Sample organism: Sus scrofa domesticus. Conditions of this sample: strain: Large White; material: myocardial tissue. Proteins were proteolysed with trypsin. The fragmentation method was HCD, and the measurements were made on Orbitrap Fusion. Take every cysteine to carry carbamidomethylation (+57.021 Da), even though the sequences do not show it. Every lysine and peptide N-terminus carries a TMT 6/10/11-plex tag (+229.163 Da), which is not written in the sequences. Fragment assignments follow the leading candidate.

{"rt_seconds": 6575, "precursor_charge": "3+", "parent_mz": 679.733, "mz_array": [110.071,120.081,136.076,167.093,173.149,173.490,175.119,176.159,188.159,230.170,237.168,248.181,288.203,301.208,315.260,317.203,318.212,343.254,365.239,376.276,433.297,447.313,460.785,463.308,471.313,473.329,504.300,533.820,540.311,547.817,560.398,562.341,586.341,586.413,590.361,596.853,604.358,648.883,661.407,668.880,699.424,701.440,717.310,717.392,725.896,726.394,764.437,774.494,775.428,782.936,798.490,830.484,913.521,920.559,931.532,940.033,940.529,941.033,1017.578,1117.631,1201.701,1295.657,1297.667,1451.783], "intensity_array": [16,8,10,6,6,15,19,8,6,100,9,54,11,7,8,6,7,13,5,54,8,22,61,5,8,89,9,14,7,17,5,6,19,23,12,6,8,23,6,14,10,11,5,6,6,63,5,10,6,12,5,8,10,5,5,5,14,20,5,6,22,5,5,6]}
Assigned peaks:
m/z 120.081: immonium F
m/z 230.170: intact tag
m/z 237.168: y2^2
m/z 301.208: b1
m/z 376.276: y1
m/z 460.785: b4^2
m/z 473.329: y2
m/z 504.300: b5^2
m/z 547.817: b6^2
m/z 586.413: y3
m/z 604.358: b7^2
m/z 668.880: b8^2
m/z 701.440: y4
m/z 717.392: b9-H2O^2
m/z 726.394: b9^2
m/z 782.936: b10^2
m/z 830.484: y5
m/z 920.559: b4
m/z 1117.631: y8
m/z 1451.783: b9
Assignment: AKFDSSLEDLPK (confidence 0.99)
Modified residues: only the fixed ones; Chemical formula: C84[13C]12H156N17[15N]3O27; Theoretical neutral mass: 2036.1762 Da; Matched intensity: 52%; Organism: Sus scrofa; Observed mass: 2036.177 Da